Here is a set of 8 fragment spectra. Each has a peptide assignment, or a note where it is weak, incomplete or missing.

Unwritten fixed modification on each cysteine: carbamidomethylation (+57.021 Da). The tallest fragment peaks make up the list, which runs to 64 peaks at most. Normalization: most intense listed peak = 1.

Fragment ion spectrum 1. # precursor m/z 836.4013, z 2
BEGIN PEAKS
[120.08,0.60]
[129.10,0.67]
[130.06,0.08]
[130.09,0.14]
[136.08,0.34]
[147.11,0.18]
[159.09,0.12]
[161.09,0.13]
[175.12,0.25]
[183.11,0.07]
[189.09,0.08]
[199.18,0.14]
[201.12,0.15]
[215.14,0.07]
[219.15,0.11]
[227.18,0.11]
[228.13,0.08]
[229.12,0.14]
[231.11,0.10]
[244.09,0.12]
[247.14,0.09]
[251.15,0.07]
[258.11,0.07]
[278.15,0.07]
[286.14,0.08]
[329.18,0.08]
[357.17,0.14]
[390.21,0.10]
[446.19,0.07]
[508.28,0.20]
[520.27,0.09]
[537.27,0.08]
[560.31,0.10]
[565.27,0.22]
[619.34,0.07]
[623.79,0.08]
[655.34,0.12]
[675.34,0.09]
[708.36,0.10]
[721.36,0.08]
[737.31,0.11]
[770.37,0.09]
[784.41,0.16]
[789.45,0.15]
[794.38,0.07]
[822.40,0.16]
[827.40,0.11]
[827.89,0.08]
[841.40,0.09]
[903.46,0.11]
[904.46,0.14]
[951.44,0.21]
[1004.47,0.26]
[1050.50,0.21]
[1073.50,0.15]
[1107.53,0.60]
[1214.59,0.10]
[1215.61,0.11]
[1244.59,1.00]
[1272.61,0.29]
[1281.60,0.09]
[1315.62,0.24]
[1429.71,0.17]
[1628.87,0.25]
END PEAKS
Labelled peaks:
| m/z | ion |
|---|---|
| 175.12 | y1 +R |
| 822.40 | y7 |
| 951.44 | y8 +E |
| 1050.50 | y9 +V |
| 1107.53 | y10 +G |
| 1244.59 | y11 +H |
| 1315.62 | y12 +A |
| 244.09 | b3 +GAD |
| 357.17 | b4 +L |
| 565.27 | b6 +AH |
| 721.36 | b8 +GV |
| 329.18 | a4 |
| 537.27 | a6 |
| 827.40 | precursor-H2O^2 |
| 827.89 | precursor-NH3^2 |
| 286.14 | int GVE |
Match: GADLAHGVENLMSAMR 99%

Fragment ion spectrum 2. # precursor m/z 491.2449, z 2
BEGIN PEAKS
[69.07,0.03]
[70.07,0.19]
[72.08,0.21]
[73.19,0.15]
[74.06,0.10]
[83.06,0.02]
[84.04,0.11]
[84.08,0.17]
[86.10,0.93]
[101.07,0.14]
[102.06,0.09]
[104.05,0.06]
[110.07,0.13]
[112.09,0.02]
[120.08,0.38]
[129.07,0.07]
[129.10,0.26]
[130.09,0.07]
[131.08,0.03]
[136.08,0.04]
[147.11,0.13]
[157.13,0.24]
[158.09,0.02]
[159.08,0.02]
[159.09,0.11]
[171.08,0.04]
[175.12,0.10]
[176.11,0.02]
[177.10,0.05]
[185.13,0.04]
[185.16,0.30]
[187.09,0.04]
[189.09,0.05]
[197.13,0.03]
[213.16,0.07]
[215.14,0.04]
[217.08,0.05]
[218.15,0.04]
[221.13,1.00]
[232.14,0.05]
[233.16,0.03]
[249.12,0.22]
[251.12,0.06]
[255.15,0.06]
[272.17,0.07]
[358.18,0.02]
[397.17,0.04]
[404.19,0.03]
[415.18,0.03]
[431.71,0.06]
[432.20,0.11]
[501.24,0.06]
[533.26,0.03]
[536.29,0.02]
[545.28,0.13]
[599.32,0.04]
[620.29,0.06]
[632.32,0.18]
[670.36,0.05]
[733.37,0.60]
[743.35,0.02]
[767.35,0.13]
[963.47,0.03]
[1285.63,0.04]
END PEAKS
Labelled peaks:
| m/z | ion |
|---|---|
| 175.12 | y1 +R |
| 272.17 | y2 +P |
| 432.20 | y3 +C |
| 545.28 | y4 +L |
| 632.32 | y5 +S |
| 733.37 | y6 +T |
| 249.12 | b2 +TF |
| 158.09 | y1-NH3 |
| 255.15 | y2-NH3 |
| 415.18 | y3-NH3 |
| 358.18 | y6-H2O^2 |
| 431.71 | y7-H2O^2 |
| 74.06 | a1 |
| 221.13 | a2 |
| 171.08 | int TS-H2O |
| 189.09 | int TS |
| 70.07 | Imm-P |
| 86.10 | Imm-L/I |
| 112.09 | Imm-R-NH3 |
| 120.08 | Imm-F |
Match: TFTSLCPR 99%

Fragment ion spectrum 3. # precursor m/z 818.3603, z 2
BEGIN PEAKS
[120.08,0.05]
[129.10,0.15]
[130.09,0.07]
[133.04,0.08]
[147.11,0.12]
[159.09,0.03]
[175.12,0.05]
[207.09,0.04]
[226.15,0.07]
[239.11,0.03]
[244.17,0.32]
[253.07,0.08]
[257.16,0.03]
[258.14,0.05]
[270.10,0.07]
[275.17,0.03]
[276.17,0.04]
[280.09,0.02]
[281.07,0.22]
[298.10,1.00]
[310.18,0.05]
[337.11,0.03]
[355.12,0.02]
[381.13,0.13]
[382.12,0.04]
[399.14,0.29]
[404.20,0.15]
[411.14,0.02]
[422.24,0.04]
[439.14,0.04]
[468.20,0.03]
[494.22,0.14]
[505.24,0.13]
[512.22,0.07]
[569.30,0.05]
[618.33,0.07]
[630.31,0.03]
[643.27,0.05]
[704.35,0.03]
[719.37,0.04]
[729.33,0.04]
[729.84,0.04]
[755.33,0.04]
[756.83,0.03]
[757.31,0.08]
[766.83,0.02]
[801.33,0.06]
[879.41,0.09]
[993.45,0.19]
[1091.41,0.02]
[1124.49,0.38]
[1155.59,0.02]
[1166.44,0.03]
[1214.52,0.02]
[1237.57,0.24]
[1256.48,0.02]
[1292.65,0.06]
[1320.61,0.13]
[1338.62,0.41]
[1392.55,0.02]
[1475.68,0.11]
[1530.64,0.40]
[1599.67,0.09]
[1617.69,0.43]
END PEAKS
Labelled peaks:
| m/z | ion |
|---|---|
| 147.11 | y1 +K |
| 244.17 | y2 +P |
| 404.20 | y3 +C |
| 505.24 | y4 +T |
| 618.33 | y5 +L |
| 719.37 | y6 +T |
| 879.41 | y7 +C |
| 993.45 | y8 +N |
| 1124.49 | y9 +M |
| 1237.57 | y10 +I |
| 1338.62 | y11 +T |
| 1475.68 | y12 +H |
| 298.10 | b2 +CH |
| 399.14 | b3 +T |
| 512.22 | b4 +I |
| 643.27 | b5 +M |
| 757.31 | b6 +N |
| 1392.55 | b11 |
| 129.10 | y1-H2O |
| 130.09 | y1-NH3 |
| 226.15 | y2-H2O |
| 1320.61 | y11-H2O |
| 729.33 | y12-H2O^2 |
| 280.09 | b2-H2O |
| 381.13 | b3-H2O |
| 494.22 | b4-H2O |
| 1214.52 | b10-H2O |
| 133.04 | a1 |
| 270.10 | a2 |
| 239.11 | int HT |
| 729.84 | y12-H2O^2 iso1 |
Match: CHTIMNCTLTCPK 99%

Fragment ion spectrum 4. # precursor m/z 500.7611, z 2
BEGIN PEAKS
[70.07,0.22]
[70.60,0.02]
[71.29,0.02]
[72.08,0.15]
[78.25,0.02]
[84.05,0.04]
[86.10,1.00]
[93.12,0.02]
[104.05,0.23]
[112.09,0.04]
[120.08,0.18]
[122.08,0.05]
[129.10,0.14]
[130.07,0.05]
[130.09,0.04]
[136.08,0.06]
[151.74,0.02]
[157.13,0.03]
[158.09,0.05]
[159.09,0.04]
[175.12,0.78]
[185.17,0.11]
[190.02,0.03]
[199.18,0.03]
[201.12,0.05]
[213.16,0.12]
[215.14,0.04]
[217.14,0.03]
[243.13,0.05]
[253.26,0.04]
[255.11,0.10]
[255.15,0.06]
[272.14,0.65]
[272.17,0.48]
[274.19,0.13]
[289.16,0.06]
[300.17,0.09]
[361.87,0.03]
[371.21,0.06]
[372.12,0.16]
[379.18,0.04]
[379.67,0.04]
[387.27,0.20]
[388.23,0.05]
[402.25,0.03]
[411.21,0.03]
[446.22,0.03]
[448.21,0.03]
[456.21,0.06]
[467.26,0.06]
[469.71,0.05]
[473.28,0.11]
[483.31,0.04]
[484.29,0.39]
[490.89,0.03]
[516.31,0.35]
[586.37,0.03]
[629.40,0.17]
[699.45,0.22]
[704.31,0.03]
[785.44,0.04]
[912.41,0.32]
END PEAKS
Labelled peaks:
| m/z | ion |
|---|---|
| 175.12 | y1 +R |
| 274.19 | y2 +V |
| 387.27 | y3 +I |
| 516.31 | y4 +E |
| 629.40 | y5 +L |
| 372.12 | b3 +(-17.03)-QEM |
| 158.09 | y1-NH3 |
| 84.05 | a1 |
| 185.17 | int IV-CO |
| 213.16 | int IV |
| 215.14 | int LE-CO |
| 243.13 | int LE |
| 72.08 | Imm-V |
| 86.10 | Imm-L/I |
| 104.05 | Imm-M |
| 112.09 | Imm-R-NH3 |
Match: (-17.03)-QEMLEIVR 98%

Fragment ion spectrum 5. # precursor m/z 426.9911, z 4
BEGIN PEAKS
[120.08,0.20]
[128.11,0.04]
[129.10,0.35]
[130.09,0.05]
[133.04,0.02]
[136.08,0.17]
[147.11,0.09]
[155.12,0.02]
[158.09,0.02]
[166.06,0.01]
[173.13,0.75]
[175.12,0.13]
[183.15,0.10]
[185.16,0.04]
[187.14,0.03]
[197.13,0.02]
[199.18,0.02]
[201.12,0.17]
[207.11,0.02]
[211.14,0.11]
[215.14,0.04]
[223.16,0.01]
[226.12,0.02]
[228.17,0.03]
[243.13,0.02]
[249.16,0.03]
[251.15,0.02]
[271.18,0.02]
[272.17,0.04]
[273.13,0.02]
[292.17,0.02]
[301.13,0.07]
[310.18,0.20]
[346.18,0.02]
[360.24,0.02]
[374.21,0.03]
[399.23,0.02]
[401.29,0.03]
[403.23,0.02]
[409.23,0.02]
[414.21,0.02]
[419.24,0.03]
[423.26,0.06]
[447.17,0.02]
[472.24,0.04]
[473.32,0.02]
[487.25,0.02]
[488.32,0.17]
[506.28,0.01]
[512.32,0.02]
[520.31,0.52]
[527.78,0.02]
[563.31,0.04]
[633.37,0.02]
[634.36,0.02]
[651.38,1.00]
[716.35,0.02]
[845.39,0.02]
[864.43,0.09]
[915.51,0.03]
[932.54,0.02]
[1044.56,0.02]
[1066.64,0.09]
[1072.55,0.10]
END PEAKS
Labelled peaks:
| m/z | ion |
|---|---|
| 147.11 | y1 +K |
| 310.18 | y2 +Y |
| 423.26 | y3 +L |
| 520.31 | y4 +P |
| 228.17 | b2 +VK |
| 472.24 | b4 +ED |
| 1072.55 | b9 |
| 129.10 | y1-H2O |
| 130.09 | y1-NH3 |
| 292.17 | y2-H2O |
| 211.14 | b2-NH3 |
| 399.23 | b7-NH3^2 |
| 527.78 | b9-H2O^2 |
| 1044.56 | a9 |
| 374.21 | int PLY |
| 136.08 | Imm-Y |
Match: VKEDKTLEEIPLYK 99%

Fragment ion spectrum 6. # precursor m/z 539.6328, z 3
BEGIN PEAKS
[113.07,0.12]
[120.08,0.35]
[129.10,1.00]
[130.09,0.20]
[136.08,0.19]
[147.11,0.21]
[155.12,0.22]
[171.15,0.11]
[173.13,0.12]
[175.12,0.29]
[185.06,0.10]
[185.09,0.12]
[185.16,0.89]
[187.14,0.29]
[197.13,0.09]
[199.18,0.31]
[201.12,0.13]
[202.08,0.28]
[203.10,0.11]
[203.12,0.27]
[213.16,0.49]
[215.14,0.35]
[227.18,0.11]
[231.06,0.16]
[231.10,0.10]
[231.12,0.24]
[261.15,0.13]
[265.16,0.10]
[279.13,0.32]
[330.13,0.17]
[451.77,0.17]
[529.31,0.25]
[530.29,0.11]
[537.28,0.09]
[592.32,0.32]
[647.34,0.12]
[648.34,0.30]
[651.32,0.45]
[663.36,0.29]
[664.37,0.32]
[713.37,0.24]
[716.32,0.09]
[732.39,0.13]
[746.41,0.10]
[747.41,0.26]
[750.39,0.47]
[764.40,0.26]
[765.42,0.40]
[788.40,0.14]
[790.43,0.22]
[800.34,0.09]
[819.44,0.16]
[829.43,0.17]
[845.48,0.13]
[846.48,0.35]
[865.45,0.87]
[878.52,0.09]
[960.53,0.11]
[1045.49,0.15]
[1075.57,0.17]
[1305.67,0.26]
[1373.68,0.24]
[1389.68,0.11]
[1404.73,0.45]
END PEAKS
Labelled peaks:
| m/z | ion |
|---|---|
| 175.12 | y1 +R |
| 732.39 | y6 |
| 845.48 | y7 +L |
| 1075.57 | y9 +TE |
| 1305.67 | y11 +TE |
| 1404.73 | y12 +V |
| 213.16 | b2 +IV |
| 713.37 | b13-NH3^2 |
| 185.16 | a2 |
Match: IVVTETELSKVNER 90%

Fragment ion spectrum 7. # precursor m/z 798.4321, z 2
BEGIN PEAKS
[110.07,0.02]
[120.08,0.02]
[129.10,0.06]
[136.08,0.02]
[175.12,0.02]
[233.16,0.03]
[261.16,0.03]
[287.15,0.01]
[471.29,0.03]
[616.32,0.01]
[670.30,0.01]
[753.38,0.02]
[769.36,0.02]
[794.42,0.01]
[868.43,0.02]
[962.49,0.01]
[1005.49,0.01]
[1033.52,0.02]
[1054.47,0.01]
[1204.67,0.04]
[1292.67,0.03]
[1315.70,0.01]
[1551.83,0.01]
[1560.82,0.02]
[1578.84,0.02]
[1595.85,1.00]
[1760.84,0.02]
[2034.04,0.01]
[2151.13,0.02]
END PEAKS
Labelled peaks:
| m/z | ion |
|---|---|
| 175.12 | y1 +R |
| 1292.67 | y12 |
| 287.15 | b2-NH3 |
| 1595.85 | precursor |
| 120.08 | Imm-F |
Match: FRGPFTEVVTSSLR 60%

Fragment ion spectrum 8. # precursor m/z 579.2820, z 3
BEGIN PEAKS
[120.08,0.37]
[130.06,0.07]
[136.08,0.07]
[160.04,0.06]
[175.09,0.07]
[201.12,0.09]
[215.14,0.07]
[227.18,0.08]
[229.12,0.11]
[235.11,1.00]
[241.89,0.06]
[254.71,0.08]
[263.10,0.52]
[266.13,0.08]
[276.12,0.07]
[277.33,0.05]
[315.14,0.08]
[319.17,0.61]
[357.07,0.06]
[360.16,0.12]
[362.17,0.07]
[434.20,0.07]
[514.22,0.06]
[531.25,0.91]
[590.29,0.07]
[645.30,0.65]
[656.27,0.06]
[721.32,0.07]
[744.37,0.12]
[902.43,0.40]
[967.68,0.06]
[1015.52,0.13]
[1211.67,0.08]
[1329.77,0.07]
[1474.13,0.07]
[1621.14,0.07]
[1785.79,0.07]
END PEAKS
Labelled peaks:
| m/z | ion |
|---|---|
| 319.17 | y3 +GSR |
| 434.20 | y4 +D |
| 531.25 | y5 +P |
| 266.13 | y5^2 |
| 645.30 | y6 +N |
| 744.37 | y7 +V |
| 902.43 | y9 +SA |
| 1015.52 | y10 +L |
| 263.10 | b2 +DF |
| 362.17 | b3 +V |
| 590.29 | b5 +DL |
| 721.32 | b6 +M |
| 235.11 | a2 |
| 201.12 | int LS |
| 229.12 | int DL |
| 360.16 | int DLM |
| 120.08 | Imm-F |
Match: DFVDLMLSAVNPDGSR 99%

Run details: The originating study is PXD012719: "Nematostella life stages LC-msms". Organism of origin: Nematostella vectensis. Protein digestion was performed with trypsin. Acquired on Q Exactive. The peak lists were processed by MaxQuant, which moves fragments of known charge to their 1+ m/z.